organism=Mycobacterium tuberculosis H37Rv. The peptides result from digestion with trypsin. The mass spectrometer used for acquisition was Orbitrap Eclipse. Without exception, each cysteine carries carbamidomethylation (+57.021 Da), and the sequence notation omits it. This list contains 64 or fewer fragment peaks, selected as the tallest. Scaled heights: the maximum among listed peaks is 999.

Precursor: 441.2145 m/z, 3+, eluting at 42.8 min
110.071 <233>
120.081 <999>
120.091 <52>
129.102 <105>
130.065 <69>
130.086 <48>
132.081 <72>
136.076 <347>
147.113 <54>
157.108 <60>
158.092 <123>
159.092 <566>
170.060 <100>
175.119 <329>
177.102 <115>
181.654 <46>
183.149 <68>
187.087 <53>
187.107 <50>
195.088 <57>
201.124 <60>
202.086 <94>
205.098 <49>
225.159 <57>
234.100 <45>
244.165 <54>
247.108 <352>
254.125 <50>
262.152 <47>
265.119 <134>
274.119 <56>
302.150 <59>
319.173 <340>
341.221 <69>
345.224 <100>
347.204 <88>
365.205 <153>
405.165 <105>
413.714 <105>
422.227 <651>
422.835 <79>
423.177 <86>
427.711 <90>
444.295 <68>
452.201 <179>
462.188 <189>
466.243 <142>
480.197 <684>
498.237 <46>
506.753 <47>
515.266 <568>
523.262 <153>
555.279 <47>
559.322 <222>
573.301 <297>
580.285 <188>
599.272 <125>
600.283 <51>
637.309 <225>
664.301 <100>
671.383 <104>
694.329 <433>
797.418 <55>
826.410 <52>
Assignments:
Y immonium: 136.076
y1-H2O: 157.108
y1-NH3: 158.092
W immonium: 159.092
y1: 175.119
a2: 265.119
y3: 347.204
y6^2: 365.205
y7-NH3^2: 413.714
y7^2: 422.227
y8-NH3^2: 506.753
y8^2: 515.266
y5: 573.301
Match: EYWNRPEATR
Match probability: 99%
Mods: none
Molecular formula: C58H84N18O18
Mass error: +0.4 ppm
Cleavages seen: 6 of 9
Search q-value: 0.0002
Precursor neutral mass: 1320.622 Da
Stretches of unproven order: E1-Y2, P6-E7, A8-T9
Probably co-isolated: HGGGGGGFGGGGFGSR/3 at m/z 440.87, with b2 195.088, y2 262.152, y3 319.173, b6 423.177, y4 466.243, b7 480.197, y5 523.262, y6 580.285, y7 637.309, y8 694.329